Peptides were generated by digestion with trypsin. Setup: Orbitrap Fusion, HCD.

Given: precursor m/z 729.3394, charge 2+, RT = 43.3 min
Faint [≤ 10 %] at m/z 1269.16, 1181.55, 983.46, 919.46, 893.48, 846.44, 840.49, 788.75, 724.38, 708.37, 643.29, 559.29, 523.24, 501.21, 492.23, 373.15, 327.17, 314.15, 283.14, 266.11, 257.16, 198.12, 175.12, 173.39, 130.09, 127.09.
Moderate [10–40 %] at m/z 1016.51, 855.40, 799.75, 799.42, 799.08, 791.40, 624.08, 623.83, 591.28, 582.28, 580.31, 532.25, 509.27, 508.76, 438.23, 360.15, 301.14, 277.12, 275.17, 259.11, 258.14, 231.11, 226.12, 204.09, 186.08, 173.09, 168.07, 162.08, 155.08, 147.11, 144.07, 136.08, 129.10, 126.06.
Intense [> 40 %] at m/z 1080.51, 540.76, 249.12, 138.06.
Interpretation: EFTPQM[Oxidation]QAAYQK
Estimated confidence: 99%
PTMs: oxidation on M6
Molecular formula: C64H96N16O21S
Residues whose order the peaks leave open: E1-F2
Ions assigned: 129.10 -> y1-H2O, 130.09 -> y1-NH3, 136.08 -> Imm-Y, 147.11 -> y1, 198.12 -> PQ-CO internal, 226.12 -> PQ internal, 249.12 -> a2, 257.16 -> y2-H2O, 258.14 -> y2-NH3, 259.11 -> b2-H2O, 275.17 -> y2, 277.12 -> b2, 327.17 -> TPQ internal, 360.15 -> b3-H2O, 373.15 -> PQM[Oxidation] internal, 438.23 -> y3, 492.23 -> y8++, 501.21 -> PQM[Oxidation]Q internal, 508.76 -> y9-CH4SO++, 509.27 -> y4, 532.25 -> y9-NH3++, 540.76 -> y9++, 559.29 -> y10-CH4SO++, 580.31 -> y5, 582.28 -> y10-H2O++, 591.28 -> y10++, 643.29 -> PQM[Oxidation]QAA internal, 708.37 -> y6, 791.40 -> y7-CH4SO, 855.40 -> y7, 919.46 -> y8-CH4SO, 983.46 -> y8, 1016.51 -> y9-CH4SO, 1080.51 -> y9, 1181.55 -> y10